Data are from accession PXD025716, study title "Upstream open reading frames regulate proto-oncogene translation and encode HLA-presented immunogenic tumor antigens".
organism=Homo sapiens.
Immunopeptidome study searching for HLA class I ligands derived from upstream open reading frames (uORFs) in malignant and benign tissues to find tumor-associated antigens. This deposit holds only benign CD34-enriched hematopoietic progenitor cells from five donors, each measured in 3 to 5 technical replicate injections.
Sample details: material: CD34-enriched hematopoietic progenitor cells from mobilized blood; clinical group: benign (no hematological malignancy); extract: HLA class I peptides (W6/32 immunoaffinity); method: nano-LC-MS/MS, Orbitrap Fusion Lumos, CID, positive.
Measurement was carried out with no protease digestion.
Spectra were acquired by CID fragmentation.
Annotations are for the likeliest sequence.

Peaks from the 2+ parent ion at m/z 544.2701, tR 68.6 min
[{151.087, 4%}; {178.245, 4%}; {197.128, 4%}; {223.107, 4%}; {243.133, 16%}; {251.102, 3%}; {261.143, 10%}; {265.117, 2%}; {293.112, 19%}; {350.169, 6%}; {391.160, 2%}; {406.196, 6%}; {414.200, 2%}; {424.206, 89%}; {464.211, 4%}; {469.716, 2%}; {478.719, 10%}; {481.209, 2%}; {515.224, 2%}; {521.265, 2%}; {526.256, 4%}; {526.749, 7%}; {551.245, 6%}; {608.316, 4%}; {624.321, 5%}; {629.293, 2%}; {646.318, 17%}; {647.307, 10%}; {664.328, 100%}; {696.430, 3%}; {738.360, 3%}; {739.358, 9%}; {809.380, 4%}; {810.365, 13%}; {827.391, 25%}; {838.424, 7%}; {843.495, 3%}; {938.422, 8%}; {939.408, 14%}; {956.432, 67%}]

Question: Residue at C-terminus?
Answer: L/I, leucine or isoleucine.

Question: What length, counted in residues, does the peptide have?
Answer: A total of 9 residues.

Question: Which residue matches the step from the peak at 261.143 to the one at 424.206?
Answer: A residue mass of 163.063, that of tyrosine (Y), matches the observed gap of 163.063.

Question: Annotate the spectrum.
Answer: 223.107 (internal YS-CO) | 243.133 (y_2-H2O) | 251.102 (internal YS) | 261.143 (y_2) | 265.117 (internal YE-CO) | 293.112 (internal YE) | 350.169 (b_3) | 406.196 (y_3-H2O) | 424.206 (y_3) | 464.211 (b_4) | 551.245 (b_5) | 624.321 (y_5) | 646.318 (b_6-H2O) | 647.307 (b_6-NH3) | 664.328 (b_6) | 738.360 (y_6) | 809.380 (b_7-H2O) | 810.365 (b_7-NH3) | 827.391 (b_7) | 938.422 (b_8-H2O) | 939.408 (b_8-NH3) | 956.432 (b_8)

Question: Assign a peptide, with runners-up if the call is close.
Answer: VYSNSIYEL
Est. probability: 99%

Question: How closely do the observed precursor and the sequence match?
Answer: +2.1 ppm, based on a calculated m/z of 544.2689.

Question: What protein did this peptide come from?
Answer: Stimulator of interferon genes protein (STING1, Q86WV6), residues 239 to 247.